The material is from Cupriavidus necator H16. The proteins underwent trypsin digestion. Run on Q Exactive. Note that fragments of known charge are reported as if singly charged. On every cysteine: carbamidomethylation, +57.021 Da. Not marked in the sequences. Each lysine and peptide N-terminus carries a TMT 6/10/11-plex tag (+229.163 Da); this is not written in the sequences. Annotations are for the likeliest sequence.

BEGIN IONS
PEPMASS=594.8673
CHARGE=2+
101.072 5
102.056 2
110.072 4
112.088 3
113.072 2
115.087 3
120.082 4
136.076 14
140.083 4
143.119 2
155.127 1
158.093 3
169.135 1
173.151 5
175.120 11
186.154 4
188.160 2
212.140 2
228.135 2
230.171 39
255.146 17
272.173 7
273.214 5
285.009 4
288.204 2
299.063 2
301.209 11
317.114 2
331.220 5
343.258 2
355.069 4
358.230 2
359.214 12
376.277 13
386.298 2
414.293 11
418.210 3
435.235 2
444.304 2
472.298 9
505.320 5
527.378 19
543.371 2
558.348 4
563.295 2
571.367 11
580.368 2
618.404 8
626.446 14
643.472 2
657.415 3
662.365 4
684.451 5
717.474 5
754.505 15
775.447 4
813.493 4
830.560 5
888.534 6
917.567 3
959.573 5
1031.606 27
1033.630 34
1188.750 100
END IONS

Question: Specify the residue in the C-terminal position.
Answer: That is arginine (R).

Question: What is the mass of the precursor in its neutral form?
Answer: Result 1187.720 Da; calc: (m/z − 1.00728) × 2.

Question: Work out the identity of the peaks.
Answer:
175.120	y1+ +R
272.173	y2+ +P
435.235	y3+ +Y
563.295	y4+ +Q
662.365	y5+ +V
775.447	y6+ +L
888.534	y7+ +L
301.209	b1+ +A
414.293	b2+ +L
527.378	b3+ +L
626.446	b4+ +V
754.505	b5+ +Q
917.567	b6+ +Y
158.093	y1-NH3+
255.146	y2-NH3+
418.210	y3-NH3+
273.214	a1+
386.298	a2+
101.072	imm(Q)
112.088	imm(R-NH3)
136.076	imm(Y)
230.171	intact tag

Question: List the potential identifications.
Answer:
#1 ALLVQYPR [0.99]

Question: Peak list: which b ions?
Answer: b1, b2, b3, b4, b5 and b6.

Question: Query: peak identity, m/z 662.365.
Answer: m/z 662.365 = y5+; the last 5 residues (VQYPR), charge 1+.